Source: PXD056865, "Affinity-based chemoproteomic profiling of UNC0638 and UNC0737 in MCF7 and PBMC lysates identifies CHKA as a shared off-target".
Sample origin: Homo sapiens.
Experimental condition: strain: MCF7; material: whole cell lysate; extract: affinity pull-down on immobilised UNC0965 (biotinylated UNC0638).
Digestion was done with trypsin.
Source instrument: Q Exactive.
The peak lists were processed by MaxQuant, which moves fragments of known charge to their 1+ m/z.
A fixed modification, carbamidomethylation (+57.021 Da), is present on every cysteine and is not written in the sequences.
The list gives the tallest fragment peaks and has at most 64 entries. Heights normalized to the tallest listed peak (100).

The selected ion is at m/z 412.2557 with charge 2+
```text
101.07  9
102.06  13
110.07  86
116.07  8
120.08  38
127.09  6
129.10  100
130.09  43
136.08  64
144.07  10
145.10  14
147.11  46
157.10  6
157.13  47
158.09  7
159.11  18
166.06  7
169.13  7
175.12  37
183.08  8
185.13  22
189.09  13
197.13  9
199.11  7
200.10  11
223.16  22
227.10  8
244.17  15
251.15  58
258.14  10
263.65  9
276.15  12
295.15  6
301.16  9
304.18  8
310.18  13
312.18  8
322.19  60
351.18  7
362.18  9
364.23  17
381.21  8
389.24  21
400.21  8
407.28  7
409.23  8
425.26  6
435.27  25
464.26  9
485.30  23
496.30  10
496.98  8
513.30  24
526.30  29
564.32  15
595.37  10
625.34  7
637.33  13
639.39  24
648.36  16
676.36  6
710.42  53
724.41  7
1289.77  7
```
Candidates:
* IALHIEK: high
Modified residues: none | Mass error: +0.6 ppm | Share of listed intensity explained: 50% | Backbone bonds with an ion: 6 of 6 | From protein: Death-inducer obliterator 1 (DIDO1, Q9BTC0) | Position in protein: 702-708 | Protein's organism: Homo sapiens | Measured neutral mass: 822.497 Da
Fragment assignments: 102.06 [imm. E] | 110.07 [imm. H] | 129.10 [y1-H2O] | 130.09 [y1-NH3] | 147.11 [y1] | 157.13 [a2] | 185.13 [b2] | 258.14 [y2-H2O] | 263.65 [y4^2] | 276.15 [y2] | 322.19 [ALH internal] | 364.23 [LHI internal] | 389.24 [y3] | 407.28 [a4] | 435.27 [b4] | 526.30 [y4] | 639.39 [y5] | 710.42 [y6]